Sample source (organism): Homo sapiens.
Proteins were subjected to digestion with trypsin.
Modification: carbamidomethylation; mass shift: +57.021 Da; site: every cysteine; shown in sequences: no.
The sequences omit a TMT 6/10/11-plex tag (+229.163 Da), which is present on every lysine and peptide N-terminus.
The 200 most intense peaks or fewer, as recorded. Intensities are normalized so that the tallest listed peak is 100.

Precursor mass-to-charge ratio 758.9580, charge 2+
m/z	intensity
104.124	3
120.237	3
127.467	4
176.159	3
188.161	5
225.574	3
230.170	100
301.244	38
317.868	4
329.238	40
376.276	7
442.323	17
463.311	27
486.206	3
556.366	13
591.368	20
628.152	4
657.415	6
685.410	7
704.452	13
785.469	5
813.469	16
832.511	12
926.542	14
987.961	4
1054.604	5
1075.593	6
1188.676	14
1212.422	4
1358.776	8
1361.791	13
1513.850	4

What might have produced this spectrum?
VLNEQLQSK (confidence 0.99)

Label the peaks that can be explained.
376.276 [y1], 463.311 [y2], 591.368 [y3], 704.452 [y4], 832.511 [y5], 1075.593 [y7], 1188.676 [y8], 329.238 [b1], 442.323 [b2], 556.366 [b3], 685.410 [b4], 813.469 [b5], 1054.604 [b7], 301.244 [a1], 657.415 [a4], 785.469 [a5], 230.170 [whole tag]

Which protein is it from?
5-azacytidine-induced protein 2 (AZI2, Q9H6S1), residues 123 to 131.

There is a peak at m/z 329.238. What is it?
The m/z 329.238 peak is b1, meaning the first residue (V), charge 1+.

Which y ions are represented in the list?
y1, y2, y3, y4, y5, y7 and y8.

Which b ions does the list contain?
b1, b2, b3, b4, b5 and b7.